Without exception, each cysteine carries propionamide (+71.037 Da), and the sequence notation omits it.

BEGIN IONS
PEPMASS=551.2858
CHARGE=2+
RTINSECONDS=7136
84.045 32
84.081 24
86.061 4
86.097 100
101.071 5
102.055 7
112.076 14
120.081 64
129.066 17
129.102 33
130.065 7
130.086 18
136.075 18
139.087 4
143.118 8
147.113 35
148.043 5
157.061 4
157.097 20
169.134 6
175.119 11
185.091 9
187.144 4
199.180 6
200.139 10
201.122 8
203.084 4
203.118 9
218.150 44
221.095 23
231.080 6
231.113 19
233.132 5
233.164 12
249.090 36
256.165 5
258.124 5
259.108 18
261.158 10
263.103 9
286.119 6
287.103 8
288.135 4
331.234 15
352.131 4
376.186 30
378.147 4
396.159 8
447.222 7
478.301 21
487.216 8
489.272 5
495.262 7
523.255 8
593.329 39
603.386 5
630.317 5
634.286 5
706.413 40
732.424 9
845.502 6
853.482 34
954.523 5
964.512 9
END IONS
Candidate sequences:
1) M(ox)TFLDFIAK | 99%
Formula: C52H80N10O14S
Monoisotopic mass: 1100.5576 Da
Bonds covered: 8 of 8
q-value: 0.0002
Protein match: UTP--glucose-1-phosphate uridylyltransferase (PANT1444_LOCUS7698, A0A7S0EGG7)
Residues: 110-118
Precursor neutral mass: 1100.557 Da
Residues the ladder does not order: none
Peak identities: 86.097 = imm L/I, 120.081 = imm F, 218.150 = y2, 706.413 = y6, 593.329 = y5, 249.090 = b2, 147.113 = y1, 853.482 = y7, 129.102 = y1-H2O, 376.186 = internal FLD, 84.081 = imm K-NH3, 221.095 = a2, 478.301 = y4, 130.086 = y1-NH3, 331.234 = y3, 233.164 = internal FL-CO, 200.139 = y2-H2O, 261.158 = internal FL, 263.103 = internal DF, 185.091 = b2-CH4SO, 201.122 = y2-NH3, 523.255 = internal FLDF, 396.159 = b3, 447.222 = internal DFIA, 231.080 = b2-H2O, 489.272 = internal LDFI, 954.523 = y8, 378.147 = b3-H2O

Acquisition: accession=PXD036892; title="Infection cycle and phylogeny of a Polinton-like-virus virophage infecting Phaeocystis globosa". Conditions of this sample: method: Q Exactive HF. Cleavage enzyme: trypsin. Acquired with HCD fragmentation.